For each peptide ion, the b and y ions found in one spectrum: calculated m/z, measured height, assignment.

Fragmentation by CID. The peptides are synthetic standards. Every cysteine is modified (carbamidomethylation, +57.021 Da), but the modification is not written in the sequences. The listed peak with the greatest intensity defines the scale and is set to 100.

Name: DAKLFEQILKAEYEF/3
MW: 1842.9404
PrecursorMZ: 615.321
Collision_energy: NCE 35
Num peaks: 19
295.129 1 y2
416.714 3 b7(2+)
450.229 1 y7(2+)
458.192 4 y3
473.256 4 b8(2+)
529.798 4 b9(2+)
587.235 5 y4
593.845 3 b10(2+)
629.364 3 b11(2+)
658.272 1 y5
693.885 12 b12(2+)
704.361 1 b6
775.417 22 b13(2+)
786.367 4 y6
832.420 4 b7
839.938 100 b14(2+)
899.451 4 y7
945.504 3 b8
1058.588 5 b9

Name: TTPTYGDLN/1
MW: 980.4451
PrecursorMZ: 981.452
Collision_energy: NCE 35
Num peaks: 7
564.266 3 b5
581.257 10 y5
621.288 2 b6
682.304 2 y6
736.315 4 b7
779.357 100 y7
849.399 16 b8

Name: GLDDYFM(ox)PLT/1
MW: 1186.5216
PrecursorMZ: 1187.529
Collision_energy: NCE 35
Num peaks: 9
477.238 10 y4
564.230 1 b5
624.306 5 y5
711.298 5 b6
787.370 3 y6
858.334 100 b7
902.396 4 y7
955.387 6 b8
1068.471 64 b9

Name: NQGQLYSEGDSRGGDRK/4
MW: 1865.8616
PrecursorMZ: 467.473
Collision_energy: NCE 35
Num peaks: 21
209.624 1 y3(2+)
243.109 9 b2
359.508 3 y10(3+)
388.212 67 y7(2+)
428.189 6 b4
442.873 17 y12(3+)
445.726 4 y8(2+)
474.236 50 y9(2+)
480.567 3 y13(3+)
523.253 2 y14(3+)
538.758 38 y10(2+)
541.273 44 b5
542.261 61 y15(3+)
574.259 3 b16(3+)
582.274 100 y11(2+)
584.947 3 y16(3+)
663.805 7 y12(2+)
688.385 2 y6
704.336 12 b6
720.347 2 y13(2+)
791.368 2 b7

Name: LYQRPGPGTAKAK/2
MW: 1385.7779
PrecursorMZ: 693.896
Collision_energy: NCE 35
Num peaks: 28
218.150 4 y2
277.155 3 b2
346.245 4 y3
405.213 2 b3
417.282 3 y4
485.759 2 b9(2+)
491.793 3 y10(2+)
518.330 1 y5
521.277 4 b10(2+)
555.823 9 y11(2+)
561.314 33 b4
575.351 2 y6
585.325 14 b11(2+)
620.844 100 b12(2+)
637.354 6 y12(2+)
658.367 3 b5
672.404 7 y7
715.389 5 b6
729.425 2 y8
812.441 1 b7
826.478 28 y9
869.463 2 b8
970.510 10 b9
982.579 6 y10
1041.548 28 b10
1110.638 4 y11
1169.643 24 b11
1240.680 5 b12

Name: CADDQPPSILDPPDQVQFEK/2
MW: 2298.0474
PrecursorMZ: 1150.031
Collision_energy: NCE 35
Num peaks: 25
551.282 2 y4
590.188 4 b5
650.351 1 y5
687.240 2 b6
778.409 2 y6
855.441 22 y15(2+)
871.325 2 b8
893.436 2 y7
919.470 3 y16(2+)
976.984 2 y17(2+)
984.409 10 b9
990.489 1 y8
1034.497 2 y18(2+)
1070.016 3 y19(2+)
1087.542 100 y9
1097.493 9 b10
1202.569 16 y10
1212.520 37 b11
1315.653 14 y11
1428.737 3 y12
1515.769 1 y13
1612.822 4 y14
1709.875 24 y15
1748.780 1 b16
1876.838 1 b17

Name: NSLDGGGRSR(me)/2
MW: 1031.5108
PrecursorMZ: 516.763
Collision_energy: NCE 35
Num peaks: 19
189.135 4 y1
202.082 3 b2
276.167 6 y2
302.170 100 y6(2+)
315.166 4 b3
359.683 6 y7(2+)
416.225 5 y8(2+)
422.699 3 b9(2+)
430.193 7 b4
432.268 1 y3
459.741 5 y9(2+)
487.215 2 b5
489.289 4 y4
544.236 2 b6
546.311 2 y5
603.332 11 y6
718.359 5 y7
757.359 1 b8
844.391 4 b9

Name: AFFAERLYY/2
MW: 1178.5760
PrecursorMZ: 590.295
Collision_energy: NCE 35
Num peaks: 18
182.081 23 y1
219.113 15 b2
345.145 43 y2
366.181 14 b3
418.227 4 b7(2+)
437.218 9 b4
458.229 4 y3
481.243 25 y7(2+)
499.758 61 b8(2+)
554.777 4 y8(2+)
566.261 6 b5
614.330 10 y4
722.362 8 b6
743.372 20 y5
814.409 26 y6
835.446 70 b7
961.478 39 y7
998.509 100 b8